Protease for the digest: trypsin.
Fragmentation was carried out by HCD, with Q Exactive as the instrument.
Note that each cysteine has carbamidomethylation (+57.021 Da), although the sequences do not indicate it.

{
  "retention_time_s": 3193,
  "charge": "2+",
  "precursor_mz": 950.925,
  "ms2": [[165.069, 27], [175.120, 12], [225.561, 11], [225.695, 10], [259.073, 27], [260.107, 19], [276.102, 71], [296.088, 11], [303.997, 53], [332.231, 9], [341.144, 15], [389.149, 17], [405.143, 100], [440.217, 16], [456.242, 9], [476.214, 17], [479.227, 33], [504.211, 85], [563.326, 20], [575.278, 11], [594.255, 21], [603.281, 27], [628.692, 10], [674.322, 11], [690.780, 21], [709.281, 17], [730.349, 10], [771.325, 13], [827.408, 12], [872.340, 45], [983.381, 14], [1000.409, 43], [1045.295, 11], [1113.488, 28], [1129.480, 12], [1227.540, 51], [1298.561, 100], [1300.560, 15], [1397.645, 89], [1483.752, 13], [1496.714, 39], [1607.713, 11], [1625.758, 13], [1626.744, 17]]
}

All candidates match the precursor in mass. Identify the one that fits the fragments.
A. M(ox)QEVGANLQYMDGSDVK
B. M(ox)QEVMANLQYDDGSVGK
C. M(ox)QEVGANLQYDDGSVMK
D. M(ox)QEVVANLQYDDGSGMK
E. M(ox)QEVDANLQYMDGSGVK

Chosen: D (M(ox)QEVVANLQYDDGSGMK).

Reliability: almost certain
Peaks accounted for: 479.227 is y5; 594.255 is y6; 709.281 is y7; 872.340 is y8; 1000.409 is y9; 1113.488 is y10; 1227.540 is y11; 1298.561 is y12; 1397.645 is y13; 1496.714 is y14; 1625.758 is y15; 276.102 is b2; 405.143 is b3; 504.211 is b4; 603.281 is b5; 674.322 is b6; 983.381 is y9-17; 1607.713 is y15-18; 259.073 is b2-17; 341.144 is b3-64; 440.217 is b4-64; 771.325 is b7-17; 476.214 is a4